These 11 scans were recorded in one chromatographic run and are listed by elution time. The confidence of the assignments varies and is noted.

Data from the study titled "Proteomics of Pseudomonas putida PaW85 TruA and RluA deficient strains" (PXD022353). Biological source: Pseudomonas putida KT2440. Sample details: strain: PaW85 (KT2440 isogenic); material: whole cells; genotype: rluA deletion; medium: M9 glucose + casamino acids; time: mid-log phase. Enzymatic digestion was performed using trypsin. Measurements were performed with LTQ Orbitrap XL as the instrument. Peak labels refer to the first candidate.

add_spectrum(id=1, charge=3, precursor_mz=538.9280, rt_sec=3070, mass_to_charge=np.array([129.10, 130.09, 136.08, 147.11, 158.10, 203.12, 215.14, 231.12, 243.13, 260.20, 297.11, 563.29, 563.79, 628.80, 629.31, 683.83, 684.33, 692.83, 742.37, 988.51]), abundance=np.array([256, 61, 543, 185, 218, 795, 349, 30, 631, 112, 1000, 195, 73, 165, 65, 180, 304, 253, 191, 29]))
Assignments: y1 = 147.11, y2 = 260.20, y8 = 988.51, y9++ = 563.29, y10++ = 628.80, y11++ = 692.83, y12++ = 742.37, b2 = 231.12, y1-H2O = 129.10, y1-NH3 = 130.09, y11-H2O++ = 683.83, y11-NH3++ = 684.33, a2 = 203.12, int. EI-CO = 215.14, int. EI = 243.13
Candidate: MVQMHAN[Deamidated]QREEIK (45%); alternatively MVQMHANQ[Deamidated]REEIK (40%)

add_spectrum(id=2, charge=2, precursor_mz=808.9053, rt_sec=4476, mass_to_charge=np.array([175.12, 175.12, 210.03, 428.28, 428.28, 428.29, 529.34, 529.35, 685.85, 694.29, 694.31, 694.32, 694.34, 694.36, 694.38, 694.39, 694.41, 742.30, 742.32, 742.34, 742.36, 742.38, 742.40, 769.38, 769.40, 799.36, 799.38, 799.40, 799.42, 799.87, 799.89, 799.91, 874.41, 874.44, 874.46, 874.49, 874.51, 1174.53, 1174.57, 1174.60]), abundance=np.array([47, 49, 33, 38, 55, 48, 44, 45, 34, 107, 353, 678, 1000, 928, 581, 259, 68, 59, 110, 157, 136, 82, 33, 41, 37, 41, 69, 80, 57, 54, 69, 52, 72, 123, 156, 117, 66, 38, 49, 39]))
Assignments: y1 = 175.12, y5 = 529.35, y8 = 874.46, y11 = 1174.57, y13++ = 694.34, b7 = 742.34, y13-NH3++ = 685.85, parent-H2O++ = 799.40, parent-NH3++ = 799.89
Candidate: LDGRGQDSEEIIAGR at M+1 (75%)

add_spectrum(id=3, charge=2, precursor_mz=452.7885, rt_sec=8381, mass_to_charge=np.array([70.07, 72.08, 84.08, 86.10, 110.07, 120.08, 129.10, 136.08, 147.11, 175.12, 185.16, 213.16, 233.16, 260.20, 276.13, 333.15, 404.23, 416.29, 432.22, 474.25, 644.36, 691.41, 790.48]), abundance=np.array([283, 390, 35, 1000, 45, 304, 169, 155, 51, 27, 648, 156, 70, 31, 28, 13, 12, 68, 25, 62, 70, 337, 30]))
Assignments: y1 = 147.11, y2 = 260.20, y4 = 416.29, y6 = 691.41, y7 = 790.48, b2 = 213.16, y1-H2O = 129.10, a2 = 185.16, int. FQ = 276.13, int. FQG = 333.15, int. VFQG = 432.22, imm(V) = 72.08, imm(K-NH3) = 84.08, imm(L/I) = 86.10, imm(F) = 120.08
Candidate: LVFQGVLK at M+1 (99%)
Cleavages seen: 5 of 7
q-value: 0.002

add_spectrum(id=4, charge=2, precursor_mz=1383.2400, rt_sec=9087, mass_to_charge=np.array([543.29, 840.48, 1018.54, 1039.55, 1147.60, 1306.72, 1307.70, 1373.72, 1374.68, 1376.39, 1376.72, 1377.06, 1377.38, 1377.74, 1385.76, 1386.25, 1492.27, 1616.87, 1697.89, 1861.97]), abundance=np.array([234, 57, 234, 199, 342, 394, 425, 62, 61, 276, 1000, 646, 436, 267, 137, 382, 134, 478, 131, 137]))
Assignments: y5 = 543.29, y10 = 1039.55, y13 = 1306.72, y14 = 1377.74, y17 = 1616.87, b10 = 1018.54, b11 = 1147.60, parent-NH3++ = 1373.72
Candidate: SLVSLFAGKDEPAAAPVAPAAEKPAAER at M+2 (60%)

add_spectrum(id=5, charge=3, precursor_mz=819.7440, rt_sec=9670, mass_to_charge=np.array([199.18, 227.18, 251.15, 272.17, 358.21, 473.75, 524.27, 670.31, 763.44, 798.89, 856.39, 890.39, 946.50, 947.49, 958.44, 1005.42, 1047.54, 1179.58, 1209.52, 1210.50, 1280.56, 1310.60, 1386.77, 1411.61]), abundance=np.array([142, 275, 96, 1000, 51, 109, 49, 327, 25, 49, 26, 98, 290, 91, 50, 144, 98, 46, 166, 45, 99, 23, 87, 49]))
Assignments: y8 = 946.50, y8++ = 473.75, y9 = 1047.54, y9++ = 524.27, b13 = 1310.60
Candidate: ADILVEHGAADSMVTPQQVEAFK at M+1 (60%)

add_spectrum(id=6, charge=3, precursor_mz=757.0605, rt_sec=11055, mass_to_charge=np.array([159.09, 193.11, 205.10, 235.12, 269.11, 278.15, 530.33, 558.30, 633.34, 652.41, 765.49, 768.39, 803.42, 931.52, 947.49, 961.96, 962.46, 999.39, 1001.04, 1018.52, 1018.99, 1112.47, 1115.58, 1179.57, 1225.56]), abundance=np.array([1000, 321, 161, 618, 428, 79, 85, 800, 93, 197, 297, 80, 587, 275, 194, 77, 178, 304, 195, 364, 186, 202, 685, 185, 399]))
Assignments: y6 = 530.33, y9 = 803.42, y10 = 931.52, y20++ = 1001.04, b2 = 269.11, b9 = 999.39, b10 = 1112.47, b11 = 1225.56, imm(W) = 159.09
Candidate: HMGWTEAADLIIKGTN[Deamidated]GAIAAK (85%)
Cleavages seen: 7 of 21
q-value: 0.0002

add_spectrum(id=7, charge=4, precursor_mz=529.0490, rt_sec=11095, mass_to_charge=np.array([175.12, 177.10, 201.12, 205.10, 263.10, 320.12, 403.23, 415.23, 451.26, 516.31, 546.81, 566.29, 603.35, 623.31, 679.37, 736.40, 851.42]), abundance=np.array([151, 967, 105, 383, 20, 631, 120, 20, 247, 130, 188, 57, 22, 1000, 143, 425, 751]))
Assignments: y1 = 175.12, y3 = 403.23, y4 = 516.31, y5 = 679.37, b11++ = 546.81, b12++ = 603.35
Candidate: DKGATGRPVPLLTQYLLDR (45%); alternatively EKGASGRPVPLLTQYLLDR (5%)

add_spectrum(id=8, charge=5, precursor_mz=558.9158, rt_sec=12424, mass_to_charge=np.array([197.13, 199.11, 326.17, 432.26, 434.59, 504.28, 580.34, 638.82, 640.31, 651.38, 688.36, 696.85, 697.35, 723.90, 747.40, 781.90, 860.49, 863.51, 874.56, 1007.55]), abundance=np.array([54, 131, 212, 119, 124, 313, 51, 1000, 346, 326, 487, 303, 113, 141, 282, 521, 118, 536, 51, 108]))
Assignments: y7 = 863.51, y7++ = 432.26, y11++ = 651.38, y11+++ = 434.59, b8 = 1007.55, b8++ = 504.28, b11++ = 638.82, b12++ = 688.36, int. PV = 197.13, int. PVE = 326.17
Candidate: LRDILHMQPGDVIPVELPEHLVLR at M+1 (60%)

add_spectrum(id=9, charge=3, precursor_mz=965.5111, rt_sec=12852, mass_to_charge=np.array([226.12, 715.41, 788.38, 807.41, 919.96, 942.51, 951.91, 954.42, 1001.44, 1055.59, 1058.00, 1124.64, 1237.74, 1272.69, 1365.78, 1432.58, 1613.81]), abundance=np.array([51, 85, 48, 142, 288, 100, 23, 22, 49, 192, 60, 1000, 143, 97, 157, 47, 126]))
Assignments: y11 = 1272.69, y14 = 1613.81, y14++ = 807.41, y17++ = 919.96, b9 = 942.51, b10 = 1055.59, int. PGA = 226.12
Candidate: AGSDKLAWLLPGAPDEPLAEMEVDKLK at M+1 (60%)

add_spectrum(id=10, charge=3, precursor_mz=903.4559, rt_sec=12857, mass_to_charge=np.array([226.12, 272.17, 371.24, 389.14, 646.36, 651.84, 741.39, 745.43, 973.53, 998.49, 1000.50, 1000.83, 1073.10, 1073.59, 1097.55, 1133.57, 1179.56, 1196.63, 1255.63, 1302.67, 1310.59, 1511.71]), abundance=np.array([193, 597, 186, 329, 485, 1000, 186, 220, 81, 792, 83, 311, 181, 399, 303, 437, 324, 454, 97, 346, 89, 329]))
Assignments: y2 = 272.17, y3 = 371.24, y5 = 646.36, y6 = 745.43, y8 = 973.53, y9 = 1133.57, y12 = 1511.71, b6 = 741.39, b9 = 998.49, b10 = 1097.55, b11 = 1196.63
Candidate: RQLDDIAADVVSYQC[Carbamidomethyl]EVVFQVPR at M+1 (90%)
Cleavages seen: 10 of 22
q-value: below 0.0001

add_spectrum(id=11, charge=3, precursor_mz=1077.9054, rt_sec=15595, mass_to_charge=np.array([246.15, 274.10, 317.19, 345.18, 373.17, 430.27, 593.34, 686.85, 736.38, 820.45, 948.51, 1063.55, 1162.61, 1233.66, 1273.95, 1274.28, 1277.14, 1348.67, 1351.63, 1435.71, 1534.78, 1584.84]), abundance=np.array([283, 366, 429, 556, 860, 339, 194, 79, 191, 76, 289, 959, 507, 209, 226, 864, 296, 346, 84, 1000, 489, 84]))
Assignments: y2 = 246.15, y3 = 317.19, y4 = 430.27, y5 = 593.34, y7 = 820.45, y8 = 948.51, y9 = 1063.55, y10 = 1162.61, y11 = 1233.66, y12 = 1348.67, y13 = 1435.71, y14 = 1534.78, b13++ = 686.85, b14++ = 736.38, b15 = 1584.84, int. SDA = 274.10, int. GLSD = 373.17
Candidate: DLLNKLN[Deamidated]GMGLSDVLIVSDAVDQNLYLAAR (75%); alternatively DLLN[Deamidated]KLNGMGLSDVLIVSDAVDQNLYLAAR (15%)